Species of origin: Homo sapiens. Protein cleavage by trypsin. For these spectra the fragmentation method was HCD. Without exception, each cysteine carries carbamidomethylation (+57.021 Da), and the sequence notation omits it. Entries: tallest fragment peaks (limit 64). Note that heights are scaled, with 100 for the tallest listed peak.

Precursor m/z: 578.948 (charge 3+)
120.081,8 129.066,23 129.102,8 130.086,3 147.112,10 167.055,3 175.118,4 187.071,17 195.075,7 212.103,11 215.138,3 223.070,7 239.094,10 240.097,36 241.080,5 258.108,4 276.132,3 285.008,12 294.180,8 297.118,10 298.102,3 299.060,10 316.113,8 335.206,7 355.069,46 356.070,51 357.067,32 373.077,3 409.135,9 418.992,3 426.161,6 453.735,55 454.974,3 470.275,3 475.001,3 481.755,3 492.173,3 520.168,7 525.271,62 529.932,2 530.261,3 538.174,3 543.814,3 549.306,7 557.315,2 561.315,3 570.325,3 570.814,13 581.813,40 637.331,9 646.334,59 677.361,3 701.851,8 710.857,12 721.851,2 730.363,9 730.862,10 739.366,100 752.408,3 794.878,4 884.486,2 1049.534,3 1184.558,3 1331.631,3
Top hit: EQGEEISERGAGPTFK
Match probability: 99%
PTMs: none | Chemical formula: C73H115N21O28 | Theoretical neutral mass: 1733.8220 Da | Explained intensity: 58% | Protein match: Alpha-protein kinase 1 (ALPK1, Q96QP1) | Protein's organism: Homo sapiens | Measured neutral mass: 1733.822 Da
Labelled peaks: y1 147.112; y2 294.180; y5 549.306; y7 677.361; y9++ 481.755; y10 1049.534; y10++ 525.271; y11++ 581.813; y12++ 646.334; y13++ 710.857; y14++ 739.366; b2 258.108; y1-H2O 129.102; y1-NH3 130.086; y12-H2O++ 637.331; y13-H2O++ 701.851; y14-H2O++ 730.363; b2-H2O 240.097; b2-NH3 241.080; b3-H2O 297.118; b3-NH3 298.102; b4-H2O 426.161; internal GA 129.066; internal GE 187.071; internal GEE 316.113; Imm-F 120.081; y14-H2O++ 13C 730.862